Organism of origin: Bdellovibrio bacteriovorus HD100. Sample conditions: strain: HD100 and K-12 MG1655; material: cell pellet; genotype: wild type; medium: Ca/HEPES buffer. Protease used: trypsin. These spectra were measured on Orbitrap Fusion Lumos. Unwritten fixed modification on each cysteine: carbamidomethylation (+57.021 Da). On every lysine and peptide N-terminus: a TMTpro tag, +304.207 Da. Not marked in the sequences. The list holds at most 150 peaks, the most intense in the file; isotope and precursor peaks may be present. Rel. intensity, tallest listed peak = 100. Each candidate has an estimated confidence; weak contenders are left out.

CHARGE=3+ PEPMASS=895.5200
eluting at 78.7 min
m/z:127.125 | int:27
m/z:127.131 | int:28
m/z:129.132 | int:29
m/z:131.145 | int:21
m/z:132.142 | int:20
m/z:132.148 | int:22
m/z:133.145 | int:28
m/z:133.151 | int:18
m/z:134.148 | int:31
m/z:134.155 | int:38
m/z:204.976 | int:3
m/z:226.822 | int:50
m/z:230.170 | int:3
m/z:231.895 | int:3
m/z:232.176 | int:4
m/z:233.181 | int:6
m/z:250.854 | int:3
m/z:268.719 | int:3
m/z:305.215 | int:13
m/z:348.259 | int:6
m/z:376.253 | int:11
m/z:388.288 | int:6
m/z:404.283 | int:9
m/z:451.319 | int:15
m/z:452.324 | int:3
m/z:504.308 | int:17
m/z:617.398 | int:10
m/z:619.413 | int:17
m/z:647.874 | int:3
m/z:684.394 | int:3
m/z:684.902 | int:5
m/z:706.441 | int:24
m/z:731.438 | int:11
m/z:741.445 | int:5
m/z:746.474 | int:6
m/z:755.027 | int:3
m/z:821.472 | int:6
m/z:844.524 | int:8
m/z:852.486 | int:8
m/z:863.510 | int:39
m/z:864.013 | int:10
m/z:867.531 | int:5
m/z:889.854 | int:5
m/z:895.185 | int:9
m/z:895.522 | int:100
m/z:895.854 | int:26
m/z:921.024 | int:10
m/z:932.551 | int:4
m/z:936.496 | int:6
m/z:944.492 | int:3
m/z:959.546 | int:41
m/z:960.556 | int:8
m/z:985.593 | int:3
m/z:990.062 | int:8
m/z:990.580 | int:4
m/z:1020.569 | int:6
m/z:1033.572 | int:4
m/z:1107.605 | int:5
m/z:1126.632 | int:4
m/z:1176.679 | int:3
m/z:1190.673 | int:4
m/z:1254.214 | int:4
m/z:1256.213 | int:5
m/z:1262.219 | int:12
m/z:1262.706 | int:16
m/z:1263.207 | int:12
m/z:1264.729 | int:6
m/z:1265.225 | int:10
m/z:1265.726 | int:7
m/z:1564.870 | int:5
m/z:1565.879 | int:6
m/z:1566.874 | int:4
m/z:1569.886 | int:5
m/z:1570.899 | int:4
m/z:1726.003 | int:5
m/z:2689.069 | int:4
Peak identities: 127.125 reporter ion; 127.131 reporter ion; 129.132 reporter ion; 131.145 reporter ion; 132.142 reporter ion; 132.148 reporter ion; 133.145 reporter ion; 133.151 reporter ion; 134.148 reporter ion; 134.155 reporter ion; 305.215 tag ion; 348.259 a1; 376.253 b1; 451.319 y1; 452.324 y1 13C; 504.308 b2; 617.398 b3; 619.413 y3; 684.902 y7++; 706.441 y4; 731.438 b4; 741.445 y8++; 821.472 y5; 844.524 b5; 863.510 y10++; 864.013 y10++ 13C; 889.854 parent-NH3+++; 895.522 parent+++; 895.854 parent+++ 13C; 921.024 y11++; 932.551 b11++; 936.496 y6; 959.546 b6; 960.556 b6 13C; 990.062 b12++; 1020.569 internal-PFLKDD; 1033.572 b13++; 1726.003 y10
Rank 1: AQINIDPFLKDDSPAK, 0.99
Monoisotopic mass: 2683.5367 Da; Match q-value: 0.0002; Measured neutral mass: 2683.538 Da